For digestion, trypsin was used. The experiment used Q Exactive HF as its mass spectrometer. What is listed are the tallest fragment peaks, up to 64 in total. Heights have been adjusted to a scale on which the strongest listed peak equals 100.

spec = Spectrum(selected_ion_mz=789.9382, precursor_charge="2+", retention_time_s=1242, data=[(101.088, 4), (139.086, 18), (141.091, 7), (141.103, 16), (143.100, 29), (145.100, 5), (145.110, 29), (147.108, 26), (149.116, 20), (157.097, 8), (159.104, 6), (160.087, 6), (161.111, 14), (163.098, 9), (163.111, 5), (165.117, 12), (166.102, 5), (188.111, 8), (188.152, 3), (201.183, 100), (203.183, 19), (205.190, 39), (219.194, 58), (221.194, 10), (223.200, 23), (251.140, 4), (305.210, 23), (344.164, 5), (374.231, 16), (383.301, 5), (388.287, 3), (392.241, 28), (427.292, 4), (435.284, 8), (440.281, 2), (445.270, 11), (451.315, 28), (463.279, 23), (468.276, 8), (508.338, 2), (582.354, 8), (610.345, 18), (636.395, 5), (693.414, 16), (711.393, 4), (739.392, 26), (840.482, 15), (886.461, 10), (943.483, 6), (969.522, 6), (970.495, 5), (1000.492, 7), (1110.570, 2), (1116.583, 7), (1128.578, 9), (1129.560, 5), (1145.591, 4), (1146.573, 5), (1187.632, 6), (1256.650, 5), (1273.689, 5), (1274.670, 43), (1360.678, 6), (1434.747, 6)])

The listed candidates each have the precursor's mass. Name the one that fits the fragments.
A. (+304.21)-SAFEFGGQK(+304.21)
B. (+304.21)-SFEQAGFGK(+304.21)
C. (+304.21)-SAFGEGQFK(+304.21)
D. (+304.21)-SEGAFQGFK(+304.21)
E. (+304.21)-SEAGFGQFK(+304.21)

A, peptide (+304.21)-SAFEFGGQK(+304.21).

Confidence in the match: 99%
Interpreted peaks:
  451.32 y1
  636.40 y3
  693.41 y4
  840.48 y5
  969.52 y6
  1116.58 y7
  1187.63 y8
  392.24 b1
  463.28 b2
  610.35 b3
  739.39 b4
  886.46 b5
  943.48 b6
  1000.49 b7
  445.27 b2-H2O
  435.28 a2
  582.35 a3
  711.39 a4
  305.21 intact tag